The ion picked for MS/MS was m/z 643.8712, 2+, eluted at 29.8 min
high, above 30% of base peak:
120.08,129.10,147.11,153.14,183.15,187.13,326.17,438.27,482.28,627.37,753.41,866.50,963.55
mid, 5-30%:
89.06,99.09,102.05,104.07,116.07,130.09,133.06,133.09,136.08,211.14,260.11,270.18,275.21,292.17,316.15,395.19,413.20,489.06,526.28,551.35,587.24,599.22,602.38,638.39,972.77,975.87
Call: (pyro)-QVLPLDSIYKK 99%
Modifications: cyclisation to pyroglutamate on the N-terminus | Molecular formula: C61H99N13O17 | Calculated monoisotopic mass: 1285.7282 Da | Precursor mass error: -0.3 ppm | Bonds covered: 8 of 10 | Protein: Structural maintenance of chromosomes flexible hinge domain-containing protein 1 (SMCHD1, A6NHR9) | Organism: Homo sapiens | Observed mass: 1285.728 Da
Marked peaks: 129.10: y1-H2O | 130.09: y1-NH3 | 136.08: imm(Y) | 147.11: y1 | 275.21: y2 | 316.15: int(LDS) | 326.17: int(PLD) | 413.20: int(PLDS) | 438.27: y3 | 482.28: y8++ | 526.28: int(PLDSI) | 551.35: y4 | 638.39: y5 | 753.41: y6 | 866.50: y7 | 963.55: y8

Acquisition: organism=Homo sapiens. Recorded for this sample: material: kidney tumour tissue; clinical group: renal cell carcinoma; extract: HLA class I immunopeptides (W6/32 immunoprecipitation); fraction: 4. The samples were not digested with a protease. The peptides were measured on Q Exactive HF.